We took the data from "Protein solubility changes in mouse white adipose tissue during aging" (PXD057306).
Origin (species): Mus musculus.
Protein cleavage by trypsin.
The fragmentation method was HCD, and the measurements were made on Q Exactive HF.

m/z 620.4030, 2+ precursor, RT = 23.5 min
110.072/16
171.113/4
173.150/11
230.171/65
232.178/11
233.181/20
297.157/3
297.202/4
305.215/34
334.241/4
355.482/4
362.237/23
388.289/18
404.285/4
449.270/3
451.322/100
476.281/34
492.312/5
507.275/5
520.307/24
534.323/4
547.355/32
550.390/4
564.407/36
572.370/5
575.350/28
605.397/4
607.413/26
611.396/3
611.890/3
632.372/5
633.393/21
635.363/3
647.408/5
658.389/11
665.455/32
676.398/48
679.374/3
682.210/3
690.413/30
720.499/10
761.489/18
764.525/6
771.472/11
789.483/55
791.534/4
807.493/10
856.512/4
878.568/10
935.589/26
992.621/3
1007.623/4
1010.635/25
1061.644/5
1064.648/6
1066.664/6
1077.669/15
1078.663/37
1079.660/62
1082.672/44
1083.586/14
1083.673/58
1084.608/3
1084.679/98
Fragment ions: 451.322 [y1 +K(tmtpro)]; 550.390 [y2 +V]; 607.413 [y3 +G]; 720.499 [y4 +L]; 791.534 [y5 +A]; 878.568 [y6 +S]; 362.237 [b1 +(tmtpro)-G]; 449.270 [b2 +S]; 520.307 [b3 +A]; 633.393 [b4 +L]; 690.413 [b5 +G]; 789.483 [b6 +V]; 771.472 [b6-H2O]; 334.241 [a1]; 492.312 [a3]; 605.397 [a4]; 761.489 [a6]; 611.396 [parent-H2O++]; 611.890 [parent-NH3++]; 305.215 [intact tag]
Peptide call: (tmtpro)-GSALGVK(tmtpro) [confident, 99%]
Monoisotopic mass: 1238.7844 Da
Error: +5.7 ppm
Bonds covered: 6 of 6
From protein: Tudor domain-containing protein 7 (Tdrd7, Q8K1H1)
Organism: Mus musculus